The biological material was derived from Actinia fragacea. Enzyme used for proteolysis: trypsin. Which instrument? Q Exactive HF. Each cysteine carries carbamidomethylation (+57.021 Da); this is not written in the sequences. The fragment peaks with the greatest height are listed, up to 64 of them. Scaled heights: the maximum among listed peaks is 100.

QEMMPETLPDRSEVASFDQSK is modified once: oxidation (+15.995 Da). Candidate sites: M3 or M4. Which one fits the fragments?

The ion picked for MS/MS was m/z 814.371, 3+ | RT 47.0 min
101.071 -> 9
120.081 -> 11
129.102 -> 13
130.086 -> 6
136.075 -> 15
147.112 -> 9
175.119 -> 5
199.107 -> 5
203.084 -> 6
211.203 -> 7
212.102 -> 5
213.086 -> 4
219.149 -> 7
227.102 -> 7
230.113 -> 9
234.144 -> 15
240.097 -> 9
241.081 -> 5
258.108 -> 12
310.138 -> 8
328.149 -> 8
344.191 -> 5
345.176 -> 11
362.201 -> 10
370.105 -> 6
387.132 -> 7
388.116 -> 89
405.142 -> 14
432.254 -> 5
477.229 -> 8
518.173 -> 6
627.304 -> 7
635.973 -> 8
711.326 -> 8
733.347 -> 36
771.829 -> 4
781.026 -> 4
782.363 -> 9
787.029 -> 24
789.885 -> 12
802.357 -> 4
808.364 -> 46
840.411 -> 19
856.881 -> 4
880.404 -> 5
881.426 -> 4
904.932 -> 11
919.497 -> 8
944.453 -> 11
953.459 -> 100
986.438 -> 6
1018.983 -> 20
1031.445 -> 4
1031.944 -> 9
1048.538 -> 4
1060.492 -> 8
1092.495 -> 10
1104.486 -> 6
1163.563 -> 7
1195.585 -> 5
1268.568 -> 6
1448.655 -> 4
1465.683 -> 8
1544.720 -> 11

The site is M3: QEM[+15.9949]MPETLPDRSEVASFDQSK. M3, not M4, is consistent with b3+ at 405.142 and y18++ at 1018.983.

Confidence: 0.99
Assigned peaks: 953.46 = y17++; 388.12 = b3-NH3+; 808.36 = precursor-H2O+++; 733.35 = y13++; 1018.98 = y18++; 840.41 = y15++; 234.14 = y2+; 405.14 = b3+; 129.10 = y1-H2O+; 258.11 = b2+; 789.89 = y14++; 345.18 = y3-NH3+; 904.93 = y16++; 944.45 = y17-H2O++; 120.08 = imm. F; 362.20 = y3+; 1092.50 = y19++; 101.07 = a1+; 240.10 = b2-H2O+; 230.11 = a2+; 782.36 = y7+; 147.11 = y1+; 1031.94 = b18-NH3++; 711.33 = y6+; 1465.68 = y13+; 477.23 = y4+; 328.15 = int PET; 310.14 = int PET-H2O; 1060.49 = y19-CH4SO++; 627.30 = y11++; 227.10 = int PE; 387.13 = b3-H2O+; 518.17 = b4-H2O+; 1104.49 = b19++; 130.09 = y1-NH3+; 241.08 = b2-NH3+; 344.19 = y3-H2O+; 199.11 = int PE-CO; 1448.66 = y13-NH3+; 856.88 = b15-H2O++; 771.83 = b13-H2O++; 213.09 = int PD; 1031.45 = b18-H2O++; 881.43 = y8+